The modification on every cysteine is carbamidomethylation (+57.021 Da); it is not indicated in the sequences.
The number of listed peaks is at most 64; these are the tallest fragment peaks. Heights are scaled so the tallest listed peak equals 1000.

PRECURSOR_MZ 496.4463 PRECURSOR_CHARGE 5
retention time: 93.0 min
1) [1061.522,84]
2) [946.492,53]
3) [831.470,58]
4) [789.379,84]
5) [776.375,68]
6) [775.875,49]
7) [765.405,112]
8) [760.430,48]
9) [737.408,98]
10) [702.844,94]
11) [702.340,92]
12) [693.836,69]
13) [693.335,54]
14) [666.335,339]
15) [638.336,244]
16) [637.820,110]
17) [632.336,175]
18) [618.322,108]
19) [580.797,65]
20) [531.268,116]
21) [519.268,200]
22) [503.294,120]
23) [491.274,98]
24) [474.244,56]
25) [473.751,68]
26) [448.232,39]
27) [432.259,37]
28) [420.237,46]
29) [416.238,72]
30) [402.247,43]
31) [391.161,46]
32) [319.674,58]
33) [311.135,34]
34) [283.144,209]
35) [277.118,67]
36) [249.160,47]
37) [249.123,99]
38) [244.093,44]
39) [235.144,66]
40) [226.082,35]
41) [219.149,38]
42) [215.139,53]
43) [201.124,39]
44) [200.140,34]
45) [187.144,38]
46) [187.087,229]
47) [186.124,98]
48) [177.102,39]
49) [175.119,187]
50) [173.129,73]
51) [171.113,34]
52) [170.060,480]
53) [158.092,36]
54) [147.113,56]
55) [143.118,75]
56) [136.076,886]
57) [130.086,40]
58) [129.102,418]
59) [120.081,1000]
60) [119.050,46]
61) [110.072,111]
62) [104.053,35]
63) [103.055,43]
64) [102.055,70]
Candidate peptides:
#1 SRGFAFVYFENVDDAKEAKER, probability 99%
Molecular formula: C111H164N30O35; Calculated mass: 2477.1975 Da; Matched intensity: 63%; Bonds covered: 16 of 20; Protein match: Transformer-2 protein homolog beta (TRA2B, P62995); Observed mass: 2477.195 Da
Annotation:
1) [1061.522,84] y9
2) [946.492,53] y8
3) [831.470,58] y7
4) [789.379,84] unassigned
5) [776.375,68] y13²⁺ isotope
6) [775.875,49] y13²⁺
7) [765.405,112] b7
8) [760.430,48] y6
9) [737.408,98] a7
10) [702.844,94] y12²⁺ isotope
11) [702.340,92] y12²⁺
12) [693.836,69] y12-NH3²⁺
13) [693.335,54] y12-H2O²⁺
14) [666.335,339] b6
15) [638.336,244] unassigned
16) [637.820,110] y11²⁺
17) [632.336,175] y5
18) [618.322,108] unassigned
19) [580.797,65] y10²⁺
20) [531.268,116] y9²⁺
21) [519.268,200] b5
22) [503.294,120] y4
23) [491.274,98] a5
24) [474.244,56] unassigned
25) [473.751,68] y8²⁺
26) [448.232,39] b4
27) [432.259,37] y3
28) [420.237,46] a4
29) [416.238,72] y7²⁺
30) [402.247,43] unassigned
31) [391.161,46] int. FEN
32) [319.674,58] unassigned
33) [311.135,34] unassigned
34) [283.144,209] unassigned
35) [277.118,67] int. FE
36) [249.160,47] unassigned
37) [249.123,99] int. FE-CO
38) [244.093,44] int. EN
39) [235.144,66] unassigned
40) [226.082,35] int. EN-H2O
41) [219.149,38] unassigned
42) [215.139,53] unassigned
43) [201.124,39] unassigned
44) [200.140,34] int. AK
45) [187.144,38] unassigned
46) [187.087,229] unassigned
47) [186.124,98] unassigned
48) [177.102,39] unassigned
49) [175.119,187] y1
50) [173.129,73] unassigned
51) [171.113,34] unassigned
52) [170.060,480] unassigned
53) [158.092,36] y1-NH3
54) [147.113,56] unassigned
55) [143.118,75] unassigned
56) [136.076,886] Y immonium
57) [130.086,40] unassigned
58) [129.102,418] unassigned
59) [120.081,1000] F immonium
60) [119.050,46] unassigned
61) [110.072,111] unassigned
62) [104.053,35] unassigned
63) [103.055,43] unassigned
64) [102.055,70] E immonium

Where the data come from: The sample material stems from Homo sapiens. The sample: material: peripheral blood mononuclear cells; treatment: inflammatory stimulation plus dexamethasone; extract: nuclear proteins; method: Q Exactive LC-MS/MS. enzyme=trypsin. Fragmented using HCD.